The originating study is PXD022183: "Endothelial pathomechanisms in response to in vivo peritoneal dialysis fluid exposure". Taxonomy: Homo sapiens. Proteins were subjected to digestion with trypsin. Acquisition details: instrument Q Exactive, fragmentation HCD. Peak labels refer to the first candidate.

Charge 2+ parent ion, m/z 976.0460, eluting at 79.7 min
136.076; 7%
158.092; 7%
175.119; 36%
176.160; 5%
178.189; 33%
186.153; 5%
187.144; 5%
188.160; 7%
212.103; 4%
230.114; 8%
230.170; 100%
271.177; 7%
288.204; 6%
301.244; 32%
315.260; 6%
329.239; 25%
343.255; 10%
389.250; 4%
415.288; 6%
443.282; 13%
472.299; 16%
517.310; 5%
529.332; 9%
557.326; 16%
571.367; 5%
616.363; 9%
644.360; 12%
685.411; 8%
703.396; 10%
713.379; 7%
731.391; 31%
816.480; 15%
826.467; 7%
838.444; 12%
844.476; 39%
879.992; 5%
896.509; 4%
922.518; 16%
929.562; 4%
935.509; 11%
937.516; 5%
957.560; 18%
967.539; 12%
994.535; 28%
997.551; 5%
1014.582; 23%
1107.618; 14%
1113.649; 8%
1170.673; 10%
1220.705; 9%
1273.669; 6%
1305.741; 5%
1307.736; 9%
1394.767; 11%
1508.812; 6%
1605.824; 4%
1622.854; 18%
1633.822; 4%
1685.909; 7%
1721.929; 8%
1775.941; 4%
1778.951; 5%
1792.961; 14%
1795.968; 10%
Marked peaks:
136.08	imm. Y
158.09	y1-NH3
175.12	y1
212.10	int TQ-H2O
230.11	int TQ
230.17	tag ion
271.18	y2-NH3
288.20	y2
301.24	a1
329.24	b1
389.25	y3
415.29	a2
443.28	b2
517.31	y4
529.33	a3
557.33	b3
616.36	a4
644.36	b4
703.40	a5
713.38	b5-H2O
731.39	b5
816.48	a6
826.47	b6-H2O
838.44	y7
844.48	b6
929.56	a7
937.52	y8
957.56	b7
967.54	precursor-NH3^2
994.54	y9
997.55	b8-NH3
1014.58	b8
1107.62	y10
1113.65	b9
1170.67	b10
1220.71	y11
1307.74	y12
1394.77	y13
1508.81	y14
1605.82	y15-NH3
1622.85	y15
Possible identities: {"(+229.16)-VNNSSLIGVGYTQTLR": "near certain, 99%"}
Molecular formula: C82[13C]4H144N23[15N]O27 | Precursor mass error: +1.9 ppm | Protein: Non-selective voltage-gated ion channel VDAC2 (VDAC2, P45880) | Species: Homo sapiens | Observed mass: 1950.077 Da | Order taken from the database: Y11-T12